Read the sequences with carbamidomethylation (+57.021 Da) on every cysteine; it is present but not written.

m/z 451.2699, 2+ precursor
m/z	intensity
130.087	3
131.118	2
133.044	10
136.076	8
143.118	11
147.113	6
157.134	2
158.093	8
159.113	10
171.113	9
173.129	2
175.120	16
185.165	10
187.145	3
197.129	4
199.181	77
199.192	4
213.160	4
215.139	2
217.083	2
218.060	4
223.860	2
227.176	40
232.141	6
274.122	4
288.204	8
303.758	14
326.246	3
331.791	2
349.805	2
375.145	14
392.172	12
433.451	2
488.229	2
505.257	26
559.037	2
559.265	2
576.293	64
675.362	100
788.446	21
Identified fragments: 133.044 imm C(cam) | 143.118 VA-CO internal | 158.093 y1-NH3 | 171.113 VA internal | 175.120 y1 | 185.165 LV-CO internal | 199.181 a2 | 213.160 LV internal | 218.060 CG internal | 227.176 b2 | 232.141 y2 | 274.122 LC internal | 326.246 b3 | 375.145 y3-NH3 | 392.172 y3 | 488.229 y4-NH3 | 505.257 y4 | 559.265 y5-NH3 | 576.293 y5 | 675.362 y6 | 788.446 y7
Sequences that fit:
1. ILVALCGR, 99%
Elemental formula: C39H72N12O10S | Calculated monoisotopic mass: 900.5215 Da | Precursor error: +4.1 ppm | Share of listed intensity explained: 85% | Bonds covered: 7 of 7 | Order taken from the database: none

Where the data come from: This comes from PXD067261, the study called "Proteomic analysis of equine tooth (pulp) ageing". The sample analysed here came from Equus caballus. Conditions of this sample: material: dental pulp of cheek tooth; extract: guanidine hydrochloride extract. Proteolytic enzyme: trypsin. The data come from Q Exactive HF.